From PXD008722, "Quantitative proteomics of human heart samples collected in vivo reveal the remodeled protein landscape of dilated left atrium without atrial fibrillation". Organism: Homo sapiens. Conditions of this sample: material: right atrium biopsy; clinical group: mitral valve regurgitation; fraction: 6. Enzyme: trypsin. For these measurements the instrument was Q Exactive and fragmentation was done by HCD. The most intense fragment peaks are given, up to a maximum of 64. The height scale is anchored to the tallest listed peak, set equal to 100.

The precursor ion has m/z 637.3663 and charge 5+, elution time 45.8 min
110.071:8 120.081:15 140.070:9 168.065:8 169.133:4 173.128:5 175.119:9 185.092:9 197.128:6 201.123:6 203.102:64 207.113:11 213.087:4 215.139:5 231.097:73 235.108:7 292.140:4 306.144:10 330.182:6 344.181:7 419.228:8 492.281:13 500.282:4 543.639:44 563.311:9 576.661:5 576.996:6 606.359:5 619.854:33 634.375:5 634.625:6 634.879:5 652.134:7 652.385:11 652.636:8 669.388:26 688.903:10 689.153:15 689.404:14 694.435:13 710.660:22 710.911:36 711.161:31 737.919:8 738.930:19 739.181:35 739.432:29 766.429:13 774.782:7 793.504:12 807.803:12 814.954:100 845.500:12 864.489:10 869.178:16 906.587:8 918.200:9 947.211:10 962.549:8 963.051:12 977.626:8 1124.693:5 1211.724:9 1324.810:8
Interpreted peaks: 175.119 = y1 | 500.282 = y4 | 563.311 = y9^2 | 619.854 = y10^2 | 669.388 = y11^2 | 737.919 = y12^2 | 492.281 = y12^3 | 766.429 = y13^2 | 814.954 = y14^2 | 543.639 = y14^3 | 864.489 = y15^2 | 576.661 = y15^3 | 962.549 = y17^2 | 774.782 = y20^3 | 807.803 = y21^3 | 845.500 = y22^3 | 869.178 = y23^3 | 918.200 = y24^3 | 947.211 = y25^3 | 231.097 = b2 | 344.181 = b3 | 213.087 = b2-H2O | 203.102 = a2 | 169.133 = PV-CO internal | 173.128 = LS-CO internal | 197.128 = PV internal | 201.123 = LS internal | 207.113 = SF-CO internal | 235.108 = SF internal | 292.140 = PGH internal | 306.144 = SFA internal | 419.228 = LSFA internal | 110.071 = imm H | 120.081 = imm F | 576.996 = y15^3 isotope | 963.051 = y17^2 isotope
Best hit: TELSFALVNRKPVVPGHVLVC[+57.0215]PLRPVER
Confidence: 99%
Elemental formula: C144H240N42O37S
Theoretical neutral mass: 3181.7910 Da
Precursor mass error: +1.3 ppm
Explained intensity: 62%
Cleavages seen: 17 of 27
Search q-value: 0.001
From protein: Bis(5'-adenosyl)-triphosphatase (FHIT, P49789)
Position in protein: 19-46
Neutral mass: 3181.795 Da